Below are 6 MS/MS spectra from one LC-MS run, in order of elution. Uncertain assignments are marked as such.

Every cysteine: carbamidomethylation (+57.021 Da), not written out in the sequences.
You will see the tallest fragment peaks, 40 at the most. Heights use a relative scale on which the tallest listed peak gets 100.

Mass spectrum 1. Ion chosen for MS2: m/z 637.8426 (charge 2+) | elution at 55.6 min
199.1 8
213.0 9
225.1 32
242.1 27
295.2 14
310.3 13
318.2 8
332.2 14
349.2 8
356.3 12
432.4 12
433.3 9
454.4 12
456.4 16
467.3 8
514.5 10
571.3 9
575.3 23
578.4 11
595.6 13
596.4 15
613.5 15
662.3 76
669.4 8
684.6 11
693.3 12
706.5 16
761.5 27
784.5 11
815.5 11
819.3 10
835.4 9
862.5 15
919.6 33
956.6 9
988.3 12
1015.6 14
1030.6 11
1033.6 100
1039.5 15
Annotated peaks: 225.1 [b2-NH3], 242.1 [b2], 356.3 [b3], 432.4 [y4], 514.5 [b5], 575.3 [y5], 596.4 [b6-NH3], 613.5 [b6], 662.3 [y6], 761.5 [y7], 815.5 [a8], 862.5 [y8], 919.6 [y9], 1015.6 [y10-H2O], 1033.6 [y10]
Rank 1: IQNGTVSE(+14.02)SAVR, 0.90

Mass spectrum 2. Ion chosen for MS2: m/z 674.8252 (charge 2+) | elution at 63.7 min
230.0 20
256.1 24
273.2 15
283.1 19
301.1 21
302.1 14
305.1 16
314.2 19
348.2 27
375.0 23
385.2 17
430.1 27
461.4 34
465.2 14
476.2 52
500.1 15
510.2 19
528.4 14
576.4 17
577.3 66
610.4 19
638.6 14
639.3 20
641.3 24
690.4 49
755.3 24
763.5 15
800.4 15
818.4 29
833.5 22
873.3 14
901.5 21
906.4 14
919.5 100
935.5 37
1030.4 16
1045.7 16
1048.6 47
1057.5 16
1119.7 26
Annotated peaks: 230.0 [b2], 273.2 [a3], 283.1 [b3-H2O], 301.1 [b3], 430.1 [b4], 476.2 [y4], 577.3 [y5], 641.3 [b6-H2O], 690.4 [y6], 755.3 [b7-NH3], 800.4 [y7-H2O], 818.4 [y7], 873.3 [b8], 901.5 [y8-H2O], 919.5 [y8], 1048.6 [y9], 1119.7 [y10]
Rank 1: N(+0.98)NAETQLTTAER, 0.65; or NN(+0.98)AETQLTTAER, 0.35
Same sequence; the site is what is uncertain.

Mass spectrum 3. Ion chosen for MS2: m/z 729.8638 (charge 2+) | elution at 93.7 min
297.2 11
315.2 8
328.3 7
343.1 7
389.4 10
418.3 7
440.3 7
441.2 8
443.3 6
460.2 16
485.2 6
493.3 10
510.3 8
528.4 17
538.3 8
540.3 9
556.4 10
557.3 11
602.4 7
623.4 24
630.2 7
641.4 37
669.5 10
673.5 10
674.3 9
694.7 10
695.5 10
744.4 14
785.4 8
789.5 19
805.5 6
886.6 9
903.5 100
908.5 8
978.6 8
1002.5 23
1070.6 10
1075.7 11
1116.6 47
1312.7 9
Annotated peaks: 315.2 [a4], 343.1 [b4], 389.4 [y3], 440.3 [b5-NH3], 460.2 [y4], 528.4 [a6], 538.3 [b6-H2O], 556.4 [b6], 694.7 [y13^2], 785.4 [b8], 789.5 [y7], 886.6 [y8-NH3], 903.5 [y8], 1002.5 [y9], 1070.6 [b11], 1116.6 [y10], 1312.7 [b13]
Rank 1: ADGVNVNDE(+14.02)AALEK, 0.85

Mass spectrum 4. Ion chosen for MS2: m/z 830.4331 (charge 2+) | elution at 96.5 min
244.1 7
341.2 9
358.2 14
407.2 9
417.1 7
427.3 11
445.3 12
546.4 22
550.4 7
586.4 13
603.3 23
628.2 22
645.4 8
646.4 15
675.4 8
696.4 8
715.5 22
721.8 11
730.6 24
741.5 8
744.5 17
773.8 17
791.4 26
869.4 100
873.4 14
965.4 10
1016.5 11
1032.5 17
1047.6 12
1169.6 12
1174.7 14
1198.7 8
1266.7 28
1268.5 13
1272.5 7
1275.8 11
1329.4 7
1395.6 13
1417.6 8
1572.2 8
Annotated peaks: 546.4 [y6], 550.4 [y11-H2O^2], 645.4 [y7], 730.6 [y15^2], 744.5 [y8], 873.4 [y9], 1016.5 [y10], 1174.7 [y12], 1272.5 [b13], 1275.8 [y13]
Rank 1: EAPSTGTE(+14.02)EVVSAAAVK, 0.80; or EAPSTGTEE(+14.02)VVSAAAVK, 0.10
Same sequence; the site is what is uncertain.

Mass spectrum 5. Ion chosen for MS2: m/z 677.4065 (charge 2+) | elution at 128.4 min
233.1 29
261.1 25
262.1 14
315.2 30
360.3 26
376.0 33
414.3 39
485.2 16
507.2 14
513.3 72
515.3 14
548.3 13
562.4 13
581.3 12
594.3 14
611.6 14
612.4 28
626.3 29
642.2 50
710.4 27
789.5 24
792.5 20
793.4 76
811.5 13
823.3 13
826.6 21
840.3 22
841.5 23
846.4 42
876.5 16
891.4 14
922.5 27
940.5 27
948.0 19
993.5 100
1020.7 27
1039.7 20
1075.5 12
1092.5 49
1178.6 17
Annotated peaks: 315.2 [y3], 414.3 [y4], 507.2 [y10^2], 513.3 [y5], 612.4 [b6-NH3], 626.3 [y6], 710.4 [b7-H2O], 823.3 [b8-H2O], 826.6 [y8], 841.5 [b8], 922.5 [b9-H2O], 940.5 [b9], 1039.7 [b10]
Rank 1: EVLGQ(+0.98)TVLVVPAK, 0.80

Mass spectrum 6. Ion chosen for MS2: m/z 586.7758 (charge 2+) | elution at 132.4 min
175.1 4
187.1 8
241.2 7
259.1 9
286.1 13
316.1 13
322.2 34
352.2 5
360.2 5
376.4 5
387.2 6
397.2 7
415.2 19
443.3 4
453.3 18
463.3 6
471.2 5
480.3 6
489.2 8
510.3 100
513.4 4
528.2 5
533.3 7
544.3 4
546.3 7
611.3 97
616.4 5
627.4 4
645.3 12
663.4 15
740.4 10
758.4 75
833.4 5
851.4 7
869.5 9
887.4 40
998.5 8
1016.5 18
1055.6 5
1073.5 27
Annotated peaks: 175.1 [y1], 286.1 [b3], 322.2 [y2], 387.2 [a4], 397.2 [b4-H2O], 415.2 [b4], 453.3 [y3], 510.3 [y4], 544.3 [b5-H2O], 611.3 [y5], 645.3 [b6-H2O], 663.4 [b6], 740.4 [y6-H2O], 758.4 [y6], 833.4 [b8-H2O], 851.4 [b8], 869.5 [y7-H2O], 887.4 [y7], 1016.5 [y8], 1055.6 [y9-H2O], 1073.5 [y9]
Rank 1: VGEQ(+0.98)FTGMFR, 0.99

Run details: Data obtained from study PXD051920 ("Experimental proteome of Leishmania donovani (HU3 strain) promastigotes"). Sample source (organism): Leishmania donovani. Proteolysis was carried out with trypsin. The mass spectrometer used for acquisition was LTQ Orbitrap Velos. The fragment scans are low resolution (about ±0.5 m/z).